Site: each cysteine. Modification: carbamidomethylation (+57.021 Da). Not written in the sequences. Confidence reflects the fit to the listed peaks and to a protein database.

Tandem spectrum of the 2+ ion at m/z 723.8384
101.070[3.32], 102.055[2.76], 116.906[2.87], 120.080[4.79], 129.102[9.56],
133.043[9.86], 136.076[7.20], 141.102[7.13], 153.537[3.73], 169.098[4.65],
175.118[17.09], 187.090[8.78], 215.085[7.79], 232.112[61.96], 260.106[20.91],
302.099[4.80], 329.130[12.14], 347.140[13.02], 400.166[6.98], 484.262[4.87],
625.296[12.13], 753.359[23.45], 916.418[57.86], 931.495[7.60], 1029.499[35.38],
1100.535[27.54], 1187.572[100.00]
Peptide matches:
1. CVSALYQSYAER (firm)
Formula: C62H95N17O21S
Mass error: +0.9 ppm
Backbone bonds with an ion: 7 of 11
From protein: PLU-1 family protein (TGME49_253750, S8F7G4)
Protein positions: 2519-2530
Protein's organism: Toxoplasma gondii
Observed mass: 1445.662 Da
Stretches of unproven order: C1-V2, S8-E11
Fragment ions: [(175.12, "y1 +R"), (625.30, "y5"), (753.36, "y6 +Q"), (916.42, "y7 +Y"), (1029.50, "y8 +L"), (1100.54, "y9 +A"), (1187.57, "y10 +S"), (260.11, "b2 +CV"), (347.14, "b3 +S"), (329.13, "b3-H2O"), (400.17, "b4-H2O"), (133.04, "a1"), (232.11, "a2"), (101.07, "immonium Q"), (102.06, "immonium E"), (136.08, "immonium Y")]

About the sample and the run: The sample material stems from Toxoplasma gondii ME49. Experimental condition: strain: ME49; extract: in-gel tryptic digest. The digest was prepared with trypsin. MS instrument: Orbitrap Eclipse.